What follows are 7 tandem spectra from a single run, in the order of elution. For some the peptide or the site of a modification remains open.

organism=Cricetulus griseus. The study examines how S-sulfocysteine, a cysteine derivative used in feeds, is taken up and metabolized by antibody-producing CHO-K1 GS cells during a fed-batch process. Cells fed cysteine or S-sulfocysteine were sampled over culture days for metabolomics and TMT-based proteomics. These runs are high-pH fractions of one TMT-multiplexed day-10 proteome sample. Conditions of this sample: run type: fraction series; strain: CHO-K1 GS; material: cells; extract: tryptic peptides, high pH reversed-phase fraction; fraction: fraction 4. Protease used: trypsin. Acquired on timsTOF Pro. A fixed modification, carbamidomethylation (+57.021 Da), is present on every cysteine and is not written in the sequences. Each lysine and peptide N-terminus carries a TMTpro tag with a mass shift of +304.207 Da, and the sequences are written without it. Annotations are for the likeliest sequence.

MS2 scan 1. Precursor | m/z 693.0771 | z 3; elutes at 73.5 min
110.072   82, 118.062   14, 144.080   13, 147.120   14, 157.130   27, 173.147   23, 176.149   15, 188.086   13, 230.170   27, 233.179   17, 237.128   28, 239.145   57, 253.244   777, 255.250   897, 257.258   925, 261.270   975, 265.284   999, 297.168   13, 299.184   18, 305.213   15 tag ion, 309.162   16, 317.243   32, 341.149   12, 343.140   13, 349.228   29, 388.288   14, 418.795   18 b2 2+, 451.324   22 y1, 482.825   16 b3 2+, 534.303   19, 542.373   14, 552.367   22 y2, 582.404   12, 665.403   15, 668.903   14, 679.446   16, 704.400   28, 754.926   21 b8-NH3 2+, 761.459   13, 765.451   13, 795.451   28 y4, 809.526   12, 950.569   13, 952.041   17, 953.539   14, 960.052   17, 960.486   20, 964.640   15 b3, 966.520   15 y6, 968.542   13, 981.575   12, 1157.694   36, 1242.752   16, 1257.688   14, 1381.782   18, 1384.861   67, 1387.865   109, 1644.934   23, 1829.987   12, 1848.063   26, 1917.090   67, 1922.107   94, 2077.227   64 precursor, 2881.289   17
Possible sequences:
#1 KVQFGNENTK: 90%
Modifications: only the fixed ones
Elemental formula: C74[13C]21H156N18[15N]6O26
Theoretical neutral mass: 2076.2149 Da
Mass error: -2.6 ppm
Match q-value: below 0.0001

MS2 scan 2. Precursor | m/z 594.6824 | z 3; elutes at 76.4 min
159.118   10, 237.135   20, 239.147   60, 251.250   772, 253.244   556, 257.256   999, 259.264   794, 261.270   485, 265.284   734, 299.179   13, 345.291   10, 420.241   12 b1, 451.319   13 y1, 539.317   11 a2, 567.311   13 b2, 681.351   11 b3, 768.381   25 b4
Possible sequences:
#1 DFNSMKK: 90%
Modifications: only the fixed ones
Elemental formula: C61[13C]21H135N13[15N]6O21S
Theoretical neutral mass: 1781.0327 Da
Mass error: -4.1 ppm
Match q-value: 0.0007

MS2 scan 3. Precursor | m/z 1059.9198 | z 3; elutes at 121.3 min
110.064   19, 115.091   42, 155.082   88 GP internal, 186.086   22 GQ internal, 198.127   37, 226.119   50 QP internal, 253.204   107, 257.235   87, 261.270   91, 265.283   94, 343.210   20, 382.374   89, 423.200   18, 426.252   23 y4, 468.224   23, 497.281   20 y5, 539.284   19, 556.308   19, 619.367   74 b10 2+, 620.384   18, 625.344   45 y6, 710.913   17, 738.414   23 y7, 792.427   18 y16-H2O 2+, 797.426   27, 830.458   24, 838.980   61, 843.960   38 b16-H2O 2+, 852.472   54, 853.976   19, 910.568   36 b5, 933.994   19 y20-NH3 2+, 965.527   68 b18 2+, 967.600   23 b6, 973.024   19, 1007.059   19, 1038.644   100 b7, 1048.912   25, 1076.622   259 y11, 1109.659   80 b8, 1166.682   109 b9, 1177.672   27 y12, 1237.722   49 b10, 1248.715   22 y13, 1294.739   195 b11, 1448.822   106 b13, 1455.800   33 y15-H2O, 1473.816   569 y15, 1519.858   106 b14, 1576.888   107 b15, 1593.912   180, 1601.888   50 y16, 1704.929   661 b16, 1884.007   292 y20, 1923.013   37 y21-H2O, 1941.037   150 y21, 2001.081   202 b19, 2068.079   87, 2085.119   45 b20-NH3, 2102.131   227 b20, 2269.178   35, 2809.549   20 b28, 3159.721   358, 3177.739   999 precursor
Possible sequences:
#1 HELLLGAAGAGPGAGQPQATPGALLQAGPPR: 99%
Modifications: only the fixed ones
Elemental formula: C134[13C]7H230N40[15N]2O41
Theoretical neutral mass: 3176.7379 Da
Mass error: -0.1 ppm
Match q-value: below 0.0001
Taxon: Cricetulus griseus

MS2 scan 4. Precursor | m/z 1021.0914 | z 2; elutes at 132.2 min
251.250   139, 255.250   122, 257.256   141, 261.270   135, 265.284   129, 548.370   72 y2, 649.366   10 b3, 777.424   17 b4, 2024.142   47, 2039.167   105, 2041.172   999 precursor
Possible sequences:
#1 NMVQFNLQTLPK: 90%
Modifications: only the fixed ones
Elemental formula: C80[13C]14H155N19[15N]4O24S
Theoretical neutral mass: 2040.1687 Da
Mass error: -0.2 ppm
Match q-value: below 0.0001
Taxon: Cricetulus griseus

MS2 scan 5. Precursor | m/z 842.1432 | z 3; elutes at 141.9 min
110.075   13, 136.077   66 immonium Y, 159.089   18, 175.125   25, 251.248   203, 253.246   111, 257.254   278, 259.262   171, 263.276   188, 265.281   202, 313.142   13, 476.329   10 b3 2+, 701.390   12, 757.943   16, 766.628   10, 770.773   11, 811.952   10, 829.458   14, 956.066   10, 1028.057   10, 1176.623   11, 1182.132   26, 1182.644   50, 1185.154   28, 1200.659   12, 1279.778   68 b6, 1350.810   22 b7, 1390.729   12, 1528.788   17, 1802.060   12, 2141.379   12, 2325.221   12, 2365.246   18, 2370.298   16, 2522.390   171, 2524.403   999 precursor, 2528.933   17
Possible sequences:
#1 TKLEAQAYTAYLSGMLR: 60%
#2 something else: 40%

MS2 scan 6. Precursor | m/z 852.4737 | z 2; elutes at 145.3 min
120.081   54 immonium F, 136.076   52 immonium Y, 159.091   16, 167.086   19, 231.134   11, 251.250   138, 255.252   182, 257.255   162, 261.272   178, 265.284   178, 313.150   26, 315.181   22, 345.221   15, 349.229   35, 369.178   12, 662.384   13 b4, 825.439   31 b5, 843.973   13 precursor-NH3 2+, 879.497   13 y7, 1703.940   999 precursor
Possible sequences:
#1 GVNSYPSLFIFR: 60%
#2 something else: 40%

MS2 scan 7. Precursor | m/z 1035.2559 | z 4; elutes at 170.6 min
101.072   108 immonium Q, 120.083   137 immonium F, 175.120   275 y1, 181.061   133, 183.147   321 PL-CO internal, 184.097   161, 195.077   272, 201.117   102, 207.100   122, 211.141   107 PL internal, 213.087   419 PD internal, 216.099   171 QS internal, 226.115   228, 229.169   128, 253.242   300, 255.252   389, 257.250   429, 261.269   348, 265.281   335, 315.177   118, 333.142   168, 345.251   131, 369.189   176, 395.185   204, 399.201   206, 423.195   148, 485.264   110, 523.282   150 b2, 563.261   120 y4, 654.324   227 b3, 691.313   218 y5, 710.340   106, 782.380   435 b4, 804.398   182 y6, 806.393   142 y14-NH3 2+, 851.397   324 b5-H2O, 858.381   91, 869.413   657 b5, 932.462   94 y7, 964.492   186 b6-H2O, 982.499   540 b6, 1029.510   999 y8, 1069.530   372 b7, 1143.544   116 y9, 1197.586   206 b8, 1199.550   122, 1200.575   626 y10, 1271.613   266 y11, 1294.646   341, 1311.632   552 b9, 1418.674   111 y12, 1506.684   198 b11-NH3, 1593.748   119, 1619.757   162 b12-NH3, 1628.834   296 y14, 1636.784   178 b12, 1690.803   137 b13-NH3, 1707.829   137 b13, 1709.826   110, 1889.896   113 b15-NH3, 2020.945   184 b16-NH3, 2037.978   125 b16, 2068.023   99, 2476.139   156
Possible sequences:
#1 SMMQSLSQNPDLAAQMMLNNPLFAGNPQLQEQMR: 99%
Modifications: only the fixed ones
Elemental formula: C168[13C]7H286N48[15N]2O55S5
Theoretical neutral mass: 4136.9899 Da
Mass error: +1.1 ppm
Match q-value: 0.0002
Taxon: Cricetulus griseus